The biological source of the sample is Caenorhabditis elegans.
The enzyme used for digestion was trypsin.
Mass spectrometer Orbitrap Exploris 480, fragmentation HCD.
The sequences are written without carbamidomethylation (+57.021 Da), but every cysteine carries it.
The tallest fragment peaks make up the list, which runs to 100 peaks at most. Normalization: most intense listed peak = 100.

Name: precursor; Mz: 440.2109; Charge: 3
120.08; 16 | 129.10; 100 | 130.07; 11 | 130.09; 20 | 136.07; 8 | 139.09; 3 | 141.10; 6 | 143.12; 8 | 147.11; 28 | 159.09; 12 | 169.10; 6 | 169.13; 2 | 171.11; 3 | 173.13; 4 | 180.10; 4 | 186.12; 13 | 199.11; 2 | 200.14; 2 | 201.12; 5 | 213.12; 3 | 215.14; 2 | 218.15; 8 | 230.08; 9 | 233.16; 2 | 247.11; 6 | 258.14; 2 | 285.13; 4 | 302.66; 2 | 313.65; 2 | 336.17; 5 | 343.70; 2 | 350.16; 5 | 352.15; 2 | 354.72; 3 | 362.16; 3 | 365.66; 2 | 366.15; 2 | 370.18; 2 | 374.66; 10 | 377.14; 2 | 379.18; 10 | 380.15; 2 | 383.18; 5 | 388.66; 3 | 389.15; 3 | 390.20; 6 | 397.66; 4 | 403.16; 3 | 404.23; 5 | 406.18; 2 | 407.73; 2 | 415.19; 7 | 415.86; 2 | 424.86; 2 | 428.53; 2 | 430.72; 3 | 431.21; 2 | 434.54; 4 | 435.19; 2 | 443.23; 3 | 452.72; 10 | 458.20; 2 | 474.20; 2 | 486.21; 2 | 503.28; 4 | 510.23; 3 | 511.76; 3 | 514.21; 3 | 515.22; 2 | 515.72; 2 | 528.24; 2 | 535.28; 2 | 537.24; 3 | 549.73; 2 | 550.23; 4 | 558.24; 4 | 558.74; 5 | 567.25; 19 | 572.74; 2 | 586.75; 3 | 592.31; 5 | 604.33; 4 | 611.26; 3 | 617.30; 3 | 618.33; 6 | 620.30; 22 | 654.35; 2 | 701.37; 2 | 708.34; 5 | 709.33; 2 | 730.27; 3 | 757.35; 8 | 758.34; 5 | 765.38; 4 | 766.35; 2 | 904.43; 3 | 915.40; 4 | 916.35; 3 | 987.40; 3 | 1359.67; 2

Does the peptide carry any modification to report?
No modifications to list.

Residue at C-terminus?
Lysine (K)

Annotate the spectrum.
y1 +K	147.11
y2 +A	218.15
y3 +W	404.23
y5 +SE	620.30
y6 +H	757.35
y6(2+)	379.18
y7 +F	904.43
y7(2+)	452.72
y8(2+) +D	510.23
y9(2+) +N	567.25
b2 +GK	186.12
b4 +ND	415.19
b6(2+) +FH	350.16
b8 +SE	915.40
b8(2+)	458.20
b10(2+) +WA	586.75
y1-18	129.10
y1-17	130.09
y2-18	200.14
y2-17	201.12
y6-18(2+)	370.18
y9-18(2+)	558.24
y9-17(2+)	558.74
b2-17	169.10
prec-17(3+)	434.54
int(NDF)	377.14
int(SEW)	403.16
int(SEWA)	474.20
Imm-F	120.08
Imm-W	159.09

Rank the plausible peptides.
GKNDFHSEWAK (0.99)

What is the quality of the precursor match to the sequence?
The m/z calculates to 440.2107, so the error is +0.5 ppm.

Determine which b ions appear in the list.
b2, b4, b6, b8 and b10.

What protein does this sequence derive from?
C-CAP/cofactor C-like domain-containing protein (cas-2, O02096), residues 169 to 179.

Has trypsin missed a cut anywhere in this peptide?
Yes; the enzyme missed 1, after K2.